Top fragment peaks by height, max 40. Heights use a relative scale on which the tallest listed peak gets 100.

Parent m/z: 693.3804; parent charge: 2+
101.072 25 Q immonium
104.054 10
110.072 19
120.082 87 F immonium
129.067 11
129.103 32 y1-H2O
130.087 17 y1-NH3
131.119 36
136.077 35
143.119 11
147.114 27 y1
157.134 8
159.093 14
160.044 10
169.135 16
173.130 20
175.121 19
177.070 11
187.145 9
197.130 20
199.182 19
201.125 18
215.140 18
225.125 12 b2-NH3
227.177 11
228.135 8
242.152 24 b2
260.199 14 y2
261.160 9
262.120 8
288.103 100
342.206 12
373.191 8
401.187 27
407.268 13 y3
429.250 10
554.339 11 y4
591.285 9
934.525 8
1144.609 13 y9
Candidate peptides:
- IQTDFNLFFLK (prob. 99%)
Mods: none
Mass error: +5.2 ppm
Share of listed intensity explained: 35%
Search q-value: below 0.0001
Source protein: Selenoprotein O (CAALFM_C110730WA, A0A1D8PF26)
Protein positions: 474-484
Protein's organism: Candida albicans
Neutral mass: 1384.746 Da

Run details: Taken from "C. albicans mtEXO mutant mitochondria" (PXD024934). The sample material stems from Candida albicans. The enzyme used for digestion was trypsin. Spectra were recorded on LTQ Orbitrap Elite using HCD fragmentation.